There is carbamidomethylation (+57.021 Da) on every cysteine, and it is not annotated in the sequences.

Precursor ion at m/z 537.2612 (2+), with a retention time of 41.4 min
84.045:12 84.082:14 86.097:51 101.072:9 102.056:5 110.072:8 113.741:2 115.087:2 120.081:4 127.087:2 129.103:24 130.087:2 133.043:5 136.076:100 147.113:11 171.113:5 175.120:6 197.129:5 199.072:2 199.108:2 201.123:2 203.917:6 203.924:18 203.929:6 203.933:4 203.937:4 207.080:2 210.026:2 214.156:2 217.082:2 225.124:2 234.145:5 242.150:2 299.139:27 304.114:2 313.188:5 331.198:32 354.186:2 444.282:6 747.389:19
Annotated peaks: 84.082 [immonium K-NH3] | 86.097 [immonium L/I] | 129.103 [y1-H2O] | 130.087 [y1-NH3] | 136.076 [immonium Y] | 147.113 [y1] | 199.072 [int(TD-H2O)] | 217.082 [int(TD)] | 234.145 [y2] | 299.139 [a2] | 304.114 [int(STD)] | 313.188 [y3-H2O] | 331.198 [y3] | 444.282 [y4] | 747.389 [y7]
Peptide: YYSTDLPSK
Match probability: 99%
Next best: n/a
Theoretical neutral mass: 1072.5077 Da
Error: +0.1 ppm
Intensity explained: 72%
Residues whose order the peaks leave open: S3-D5

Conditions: Proteolysis: trypsin. Data were collected on Q Exactive.